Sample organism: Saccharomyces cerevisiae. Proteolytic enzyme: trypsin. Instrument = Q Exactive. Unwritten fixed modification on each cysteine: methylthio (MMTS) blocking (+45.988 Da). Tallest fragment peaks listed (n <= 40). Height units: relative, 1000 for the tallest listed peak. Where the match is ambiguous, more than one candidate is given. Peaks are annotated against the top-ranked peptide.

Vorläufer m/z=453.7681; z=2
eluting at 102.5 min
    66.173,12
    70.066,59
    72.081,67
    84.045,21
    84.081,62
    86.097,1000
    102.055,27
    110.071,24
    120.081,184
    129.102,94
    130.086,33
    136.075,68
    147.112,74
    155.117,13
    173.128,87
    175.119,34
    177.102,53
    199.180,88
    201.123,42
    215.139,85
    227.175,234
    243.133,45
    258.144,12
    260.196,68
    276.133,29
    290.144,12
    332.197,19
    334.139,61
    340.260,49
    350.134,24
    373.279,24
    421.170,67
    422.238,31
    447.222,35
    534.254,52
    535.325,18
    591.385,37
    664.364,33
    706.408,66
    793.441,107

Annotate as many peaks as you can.
imm. L/I 86.097
int II 227.175
imm. F 120.081
y7 793.441
y1-H2O 129.102
int II-CO 199.180
a2 173.128
y1 147.112
y2 260.196
int SDFA 421.170
y6 706.408
imm. K-NH3 84.081
int DFA 334.139
b5 534.254
b2 201.123
y5 591.385
int DFAI 447.222
y1-NH3 130.086
y3 373.279
int SDF 350.134
int FAI 332.197

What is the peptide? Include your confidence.
1. LSDFAIIK, 99%

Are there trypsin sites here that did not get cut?
No, none.

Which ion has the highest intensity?
At m/z 86.097: imm. L/I, corresponding to the immonium ion of leucine or isoleucine.

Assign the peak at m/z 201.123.
m/z 201.123 represents b2, namely the first 2 residues (LS), charge 1+.